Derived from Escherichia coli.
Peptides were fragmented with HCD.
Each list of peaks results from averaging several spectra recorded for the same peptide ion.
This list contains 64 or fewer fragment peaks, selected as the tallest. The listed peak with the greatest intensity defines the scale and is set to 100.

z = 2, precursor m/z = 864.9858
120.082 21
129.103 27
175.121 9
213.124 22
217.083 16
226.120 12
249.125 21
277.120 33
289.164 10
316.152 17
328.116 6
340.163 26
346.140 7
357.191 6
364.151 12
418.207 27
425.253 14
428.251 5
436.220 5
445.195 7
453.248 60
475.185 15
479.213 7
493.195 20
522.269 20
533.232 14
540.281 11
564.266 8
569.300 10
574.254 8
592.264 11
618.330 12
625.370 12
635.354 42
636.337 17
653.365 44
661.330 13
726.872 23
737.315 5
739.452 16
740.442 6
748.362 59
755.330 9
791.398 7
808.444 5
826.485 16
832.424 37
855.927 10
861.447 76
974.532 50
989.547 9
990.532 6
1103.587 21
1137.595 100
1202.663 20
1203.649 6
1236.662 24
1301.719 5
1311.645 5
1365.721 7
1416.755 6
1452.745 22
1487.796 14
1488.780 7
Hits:
1. IKADVVNYSPGPVITR 90%
Monoisotopic mass: 1727.9570 Da
Share of listed intensity explained: 14%
Taxon: Escherichia coli
Residues the ladder does not order: P10-T15
Fragment ions: 1103.587 (y10); 1202.663 (y11); 826.485 (y8); 739.452 (y7); 1487.796 (y14); 625.370 (y6-NH3); 175.121 (y1); 989.547 (y9); 1488.780 (y14 M+1); 1416.755 (y13); 990.532 (b9); 740.442 (b7); 1203.649 (y11 M+1); 428.251 (b4); 808.444 (y15^2); 1301.719 (y12)